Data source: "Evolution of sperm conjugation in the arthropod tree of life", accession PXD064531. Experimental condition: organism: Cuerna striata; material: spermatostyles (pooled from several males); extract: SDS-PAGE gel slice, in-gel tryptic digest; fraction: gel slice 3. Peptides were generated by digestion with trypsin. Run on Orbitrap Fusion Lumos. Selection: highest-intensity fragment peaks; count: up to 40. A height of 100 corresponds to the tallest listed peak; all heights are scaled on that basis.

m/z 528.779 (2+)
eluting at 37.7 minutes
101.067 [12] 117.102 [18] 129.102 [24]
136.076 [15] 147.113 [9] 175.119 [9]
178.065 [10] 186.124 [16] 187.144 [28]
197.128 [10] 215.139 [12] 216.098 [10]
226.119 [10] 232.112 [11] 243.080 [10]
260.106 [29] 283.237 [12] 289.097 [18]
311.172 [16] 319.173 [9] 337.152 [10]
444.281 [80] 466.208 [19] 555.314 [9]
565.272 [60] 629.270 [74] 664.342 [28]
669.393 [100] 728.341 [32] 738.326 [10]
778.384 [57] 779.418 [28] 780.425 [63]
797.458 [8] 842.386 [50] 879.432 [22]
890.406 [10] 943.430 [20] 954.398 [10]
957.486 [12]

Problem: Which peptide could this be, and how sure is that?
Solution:
#1 VC[+57.0215]QPQPSLK	99%

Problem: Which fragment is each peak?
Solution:
* 129.102 = y1-H2O
* 147.113 = y1
* 232.112 = a2
* 260.106 = b2
* 444.281 = y4
* 555.314 = y5-NH3
* 669.393 = y6
* 780.425 = y7-NH3
* 797.458 = y7
* 957.486 = y8

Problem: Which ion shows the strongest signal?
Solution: The peak at m/z 669.393 is assigned to y6, which represents the last 6 residues (PQPSLK), charge 1+.